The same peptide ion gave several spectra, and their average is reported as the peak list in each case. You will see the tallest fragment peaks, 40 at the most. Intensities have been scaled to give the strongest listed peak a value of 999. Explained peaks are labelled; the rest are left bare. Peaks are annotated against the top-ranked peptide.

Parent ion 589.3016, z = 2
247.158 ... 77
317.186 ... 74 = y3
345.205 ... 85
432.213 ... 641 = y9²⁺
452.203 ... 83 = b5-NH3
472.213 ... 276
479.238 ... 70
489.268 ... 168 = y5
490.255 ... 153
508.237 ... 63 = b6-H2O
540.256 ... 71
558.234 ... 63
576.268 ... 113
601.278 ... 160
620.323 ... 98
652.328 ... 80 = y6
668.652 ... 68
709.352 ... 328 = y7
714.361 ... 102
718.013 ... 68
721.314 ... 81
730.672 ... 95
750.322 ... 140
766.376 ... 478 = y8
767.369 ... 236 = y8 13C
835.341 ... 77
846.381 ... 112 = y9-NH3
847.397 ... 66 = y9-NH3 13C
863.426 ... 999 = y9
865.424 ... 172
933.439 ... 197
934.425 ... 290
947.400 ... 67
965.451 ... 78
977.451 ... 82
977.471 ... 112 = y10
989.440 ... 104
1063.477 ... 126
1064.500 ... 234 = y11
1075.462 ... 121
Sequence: LSNPGGYATAAR (0.99)
Molecular formula: C50H80N16O17 | Monoisotopic mass: 1176.5887 Da | Explained intensity: 55% | Backbone bonds with an ion: 8 of 11

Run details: This one is from Zea mays. The peptide ions were fragmented by CID.